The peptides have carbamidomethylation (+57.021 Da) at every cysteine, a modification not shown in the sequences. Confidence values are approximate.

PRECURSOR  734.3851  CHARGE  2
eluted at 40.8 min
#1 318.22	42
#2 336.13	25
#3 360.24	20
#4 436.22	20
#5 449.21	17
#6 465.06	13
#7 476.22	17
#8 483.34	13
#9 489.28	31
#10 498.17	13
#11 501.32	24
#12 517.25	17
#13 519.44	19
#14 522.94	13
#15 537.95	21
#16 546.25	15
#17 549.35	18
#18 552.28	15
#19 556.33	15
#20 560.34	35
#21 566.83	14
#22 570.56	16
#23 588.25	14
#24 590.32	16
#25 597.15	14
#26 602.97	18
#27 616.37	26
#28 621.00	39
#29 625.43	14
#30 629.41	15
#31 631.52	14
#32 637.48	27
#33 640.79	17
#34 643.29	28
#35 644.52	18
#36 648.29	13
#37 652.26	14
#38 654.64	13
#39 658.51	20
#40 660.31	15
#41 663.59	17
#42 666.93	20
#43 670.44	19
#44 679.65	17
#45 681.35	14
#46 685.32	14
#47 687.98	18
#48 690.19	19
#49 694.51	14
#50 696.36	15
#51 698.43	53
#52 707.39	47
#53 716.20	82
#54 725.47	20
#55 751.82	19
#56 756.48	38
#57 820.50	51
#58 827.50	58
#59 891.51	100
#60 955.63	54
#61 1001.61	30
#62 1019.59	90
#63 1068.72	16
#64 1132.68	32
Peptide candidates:
  TSFLQALM(ox)AGLGSR (secure)
Modified residues: oxidation on M8; Calculated mass: 1466.7551 Da; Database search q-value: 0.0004; Precursor neutral mass: 1466.756 Da; Order taken from the database: T1-F3, G10-R14
Ion assignments:
#1 318.22	42 = b(3)-H2O
#2 336.13	25 = b(3)
#3 360.24	20 = none
#4 436.22	20 = none
#5 449.21	17 = b(4)
#6 465.06	13 = none
#7 476.22	17 = none
#8 483.34	13 = none
#9 489.28	31 = y(5)
#10 498.17	13 = none
#11 501.32	24 = none
#12 517.25	17 = none
#13 519.44	19 = none
#14 522.94	13 = none
#15 537.95	21 = none
#16 546.25	15 = none
#17 549.35	18 = a(5)
#18 552.28	15 = none
#19 556.33	15 = none
#20 560.34	35 = y(6)
#21 566.83	14 = y(11)²⁺
#22 570.56	16 = none
#23 588.25	14 = none
#24 590.32	16 = none
#25 597.15	14 = none
#26 602.97	18 = none
#27 616.37	26 = none
#28 621.00	39 = none
#29 625.43	14 = none
#30 629.41	15 = none
#31 631.52	14 = none
#32 637.48	27 = none
#33 640.79	17 = none
#34 643.29	28 = none
#35 644.52	18 = none
#36 648.29	13 = b(6)
#37 652.26	14 = none
#38 654.64	13 = none
#39 658.51	20 = none
#40 660.31	15 = none
#41 663.59	17 = none
#42 666.93	20 = none
#43 670.44	19 = none
#44 679.65	17 = none
#45 681.35	14 = none
#46 685.32	14 = none
#47 687.98	18 = none
#48 690.19	19 = none
#49 694.51	14 = none
#50 696.36	15 = none
#51 698.43	53 = none
#52 707.39	47 = y(7)
#53 716.20	82 = none
#54 725.47	20 = precursor-H2O²⁺
#55 751.82	19 = none
#56 756.48	38 = none
#57 820.50	51 = y(8)
#58 827.50	58 = none
#59 891.51	100 = y(9)
#60 955.63	54 = none
#61 1001.61	30 = none
#62 1019.59	90 = y(10)
#63 1068.72	16 = none
#64 1132.68	32 = y(11)

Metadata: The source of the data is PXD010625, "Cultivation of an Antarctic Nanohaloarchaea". The sample: run type: fraction series; organism: Candidatus Nanohaloarchaeum antarcticus with Halorubrum lacusprofundi (enrichment co-culture); material: cells (whole cell protein extract); extract: SDS-PAGE gel slice, in-gel trypsin digest; fraction: gel slice 95-175 kDa. The protease used was trypsin. Instrument of acquisition: Orbitrap Fusion Lumos. Fragment tolerance: 0.5 m/z.